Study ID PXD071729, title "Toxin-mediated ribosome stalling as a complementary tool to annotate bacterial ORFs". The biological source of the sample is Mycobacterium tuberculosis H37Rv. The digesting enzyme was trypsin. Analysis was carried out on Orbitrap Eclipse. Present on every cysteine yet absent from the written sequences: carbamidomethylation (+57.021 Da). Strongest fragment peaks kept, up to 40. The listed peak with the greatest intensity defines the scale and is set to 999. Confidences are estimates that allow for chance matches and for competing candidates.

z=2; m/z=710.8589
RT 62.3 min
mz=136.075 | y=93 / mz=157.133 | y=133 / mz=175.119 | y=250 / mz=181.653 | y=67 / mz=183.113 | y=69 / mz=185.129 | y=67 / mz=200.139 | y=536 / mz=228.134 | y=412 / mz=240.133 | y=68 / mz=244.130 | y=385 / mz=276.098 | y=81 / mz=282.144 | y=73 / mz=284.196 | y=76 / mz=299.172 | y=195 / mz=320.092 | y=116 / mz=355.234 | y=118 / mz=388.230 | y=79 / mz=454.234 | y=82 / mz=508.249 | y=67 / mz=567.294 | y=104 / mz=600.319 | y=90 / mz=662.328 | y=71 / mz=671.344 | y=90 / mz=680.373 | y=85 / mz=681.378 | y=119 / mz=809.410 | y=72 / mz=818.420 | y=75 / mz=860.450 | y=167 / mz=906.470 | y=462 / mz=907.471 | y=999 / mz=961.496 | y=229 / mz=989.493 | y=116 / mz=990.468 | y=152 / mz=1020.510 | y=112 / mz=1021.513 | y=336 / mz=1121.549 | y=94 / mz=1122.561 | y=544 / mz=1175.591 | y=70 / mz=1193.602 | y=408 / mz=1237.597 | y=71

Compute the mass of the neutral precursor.
With 1.00728 as the proton mass, (m/z − 1.00728) × 2 = 1419.703 Da.

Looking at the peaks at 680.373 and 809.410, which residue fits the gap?
The gap amounts to 129.037; the matching residue is glutamate (E) at residue mass 129.043.

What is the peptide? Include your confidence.
1. NLATN[Deamidated]PEIATGYR - 0.98

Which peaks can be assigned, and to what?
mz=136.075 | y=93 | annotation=imm Y / mz=157.133 | y=133 | annotation=internal LA-CO / mz=175.119 | y=250 | annotation=y1 / mz=181.653 | y=67 | annotation=? / mz=183.113 | y=69 | annotation=? / mz=185.129 | y=67 | annotation=internal LA / mz=200.139 | y=536 | annotation=a2 / mz=228.134 | y=412 | annotation=b2 / mz=240.133 | y=68 | annotation=? / mz=244.130 | y=385 | annotation=? / mz=276.098 | y=81 | annotation=? / mz=282.144 | y=73 | annotation=b3-NH3 / mz=284.196 | y=76 | annotation=? / mz=299.172 | y=195 | annotation=b3 / mz=320.092 | y=116 | annotation=? / mz=355.234 | y=118 | annotation=? / mz=388.230 | y=79 | annotation=? / mz=454.234 | y=82 | annotation=? / mz=508.249 | y=67 | annotation=? / mz=567.294 | y=104 | annotation=y5 / mz=600.319 | y=90 | annotation=? / mz=662.328 | y=71 | annotation=? / mz=671.344 | y=90 | annotation=? / mz=680.373 | y=85 | annotation=y6 / mz=681.378 | y=119 | annotation=? / mz=809.410 | y=72 | annotation=y7 / mz=818.420 | y=75 | annotation=? / mz=860.450 | y=167 | annotation=? / mz=906.470 | y=462 | annotation=y8 / mz=907.471 | y=999 | annotation=? / mz=961.496 | y=229 | annotation=? / mz=989.493 | y=116 | annotation=? / mz=990.468 | y=152 | annotation=? / mz=1020.510 | y=112 | annotation=? / mz=1021.513 | y=336 | annotation=y9 / mz=1121.549 | y=94 | annotation=? / mz=1122.561 | y=544 | annotation=y10 / mz=1175.591 | y=70 | annotation=y11-H2O / mz=1193.602 | y=408 | annotation=y11 / mz=1237.597 | y=71 | annotation=?

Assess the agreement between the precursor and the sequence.
Taking 710.8570 as the calculated m/z, the error equals +2.7 ppm.

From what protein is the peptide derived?
Probable gamma-glutamyltranspeptidase GgtB (Gamma-glutamyltransferase) (Glutamyl transpeptidase) (ggtB, P71750), residues 57 to 69.

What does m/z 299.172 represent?
The m/z 299.172 peak is b3, meaning the first 3 residues (NLA), charge 1+.

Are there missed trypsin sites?
Count: 0.